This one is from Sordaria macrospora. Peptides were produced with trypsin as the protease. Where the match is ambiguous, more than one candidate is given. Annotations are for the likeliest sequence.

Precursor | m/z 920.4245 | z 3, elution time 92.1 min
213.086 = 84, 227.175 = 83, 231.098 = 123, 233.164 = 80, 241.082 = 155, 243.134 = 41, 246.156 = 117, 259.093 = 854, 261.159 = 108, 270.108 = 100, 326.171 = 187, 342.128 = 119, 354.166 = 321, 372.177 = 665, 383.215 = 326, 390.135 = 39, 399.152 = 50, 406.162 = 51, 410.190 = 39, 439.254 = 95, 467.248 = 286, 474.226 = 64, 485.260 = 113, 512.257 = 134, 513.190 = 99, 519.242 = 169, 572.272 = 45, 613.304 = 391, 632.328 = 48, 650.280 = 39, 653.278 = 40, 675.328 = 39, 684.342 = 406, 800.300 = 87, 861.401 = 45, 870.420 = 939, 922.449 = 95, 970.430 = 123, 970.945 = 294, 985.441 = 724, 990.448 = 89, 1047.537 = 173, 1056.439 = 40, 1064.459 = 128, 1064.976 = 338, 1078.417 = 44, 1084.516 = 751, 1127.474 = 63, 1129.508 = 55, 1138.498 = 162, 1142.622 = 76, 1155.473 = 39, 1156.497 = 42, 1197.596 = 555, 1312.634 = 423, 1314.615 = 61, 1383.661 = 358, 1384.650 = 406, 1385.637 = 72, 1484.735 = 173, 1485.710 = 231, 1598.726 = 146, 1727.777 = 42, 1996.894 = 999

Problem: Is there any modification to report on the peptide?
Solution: None.

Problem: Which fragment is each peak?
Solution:
213.09: int(PD)
227.18: int(IL)
231.10: a2
233.16: int(LF-CO)
241.08: b2-H2O
243.13: int(EI)
246.16: y2
259.09: b2
261.16: int(LF)
270.11: int(GPD)
342.13: int(PDE)
354.17: b3-H2O
372.18: b3
383.22: y3
399.15: int(GPDE)
467.25: b4-H2O
485.26: b4
512.26: y4
613.30: y5
632.33: b5
684.34: y6
870.42: y7
970.43: y17++
985.44: y8
990.45: y18-NH3++
1064.46: y19++
1084.52: y9
1197.60: y10
1312.63: y11
1383.66: y12
1727.78: y15
1996.89: y18

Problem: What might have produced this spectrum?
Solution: EEILFMGPDENTADLVDWATEHAR
Reliability: secure, 99%
Runners-up: none

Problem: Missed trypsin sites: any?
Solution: It has none.